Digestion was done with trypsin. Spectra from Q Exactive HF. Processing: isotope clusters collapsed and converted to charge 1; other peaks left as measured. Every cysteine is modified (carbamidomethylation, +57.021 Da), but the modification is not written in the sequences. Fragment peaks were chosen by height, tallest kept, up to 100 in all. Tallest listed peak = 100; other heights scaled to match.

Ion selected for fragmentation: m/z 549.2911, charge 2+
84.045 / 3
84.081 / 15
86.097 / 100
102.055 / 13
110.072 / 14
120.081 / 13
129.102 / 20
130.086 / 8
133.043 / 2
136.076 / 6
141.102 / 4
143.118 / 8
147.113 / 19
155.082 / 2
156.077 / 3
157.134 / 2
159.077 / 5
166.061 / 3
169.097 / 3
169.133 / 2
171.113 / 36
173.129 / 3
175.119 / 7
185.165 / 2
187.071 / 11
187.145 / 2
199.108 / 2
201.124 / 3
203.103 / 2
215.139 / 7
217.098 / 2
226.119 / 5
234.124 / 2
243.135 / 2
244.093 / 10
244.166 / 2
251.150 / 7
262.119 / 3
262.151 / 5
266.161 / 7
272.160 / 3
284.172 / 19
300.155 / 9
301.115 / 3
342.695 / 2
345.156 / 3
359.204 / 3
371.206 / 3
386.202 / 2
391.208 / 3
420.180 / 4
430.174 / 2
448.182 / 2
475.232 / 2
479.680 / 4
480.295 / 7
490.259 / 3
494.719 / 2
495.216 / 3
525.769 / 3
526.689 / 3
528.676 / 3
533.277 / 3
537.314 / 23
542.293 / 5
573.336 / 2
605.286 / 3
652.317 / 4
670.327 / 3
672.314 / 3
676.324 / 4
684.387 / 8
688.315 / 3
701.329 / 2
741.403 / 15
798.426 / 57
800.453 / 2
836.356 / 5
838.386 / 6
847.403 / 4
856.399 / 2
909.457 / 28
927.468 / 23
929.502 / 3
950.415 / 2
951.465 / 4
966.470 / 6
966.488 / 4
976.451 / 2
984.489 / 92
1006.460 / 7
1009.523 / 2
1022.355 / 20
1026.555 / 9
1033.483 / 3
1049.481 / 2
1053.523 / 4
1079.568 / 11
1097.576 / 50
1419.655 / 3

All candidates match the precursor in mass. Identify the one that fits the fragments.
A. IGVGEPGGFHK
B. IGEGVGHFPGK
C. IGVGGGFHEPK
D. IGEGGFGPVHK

D (IGEGGFGPVHK). Count the b and y ions that match: 6 for A, 9 for B, 6 for C and 14 for D.

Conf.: 0.95
Annotated peaks:
84.05  imm E-H2O
84.08  imm K-NH3
86.10  imm L/I
102.06  imm E
110.07  imm H
120.08  imm F
129.10  y1-H2O
130.09  y1-NH3
143.12  a2
147.11  y1
155.08  int(GP)
159.08  int(GE-CO)
171.11  b2
187.07  int(GE)
244.09  int(GEG)
262.12  int(GGF)
266.16  y2-H2O
272.16  a3
284.17  y2
300.16  b3
301.12  int(GEGG)
342.70  y6 2+
371.21  y7 2+
391.21  int(GPVH)
480.30  y4
537.31  y5
684.39  y6
741.40  y7
798.43  y8
909.46  y9-H2O
927.47  y9
951.47  b10
966.49  y10-H2O
984.49  y10
1097.58  prec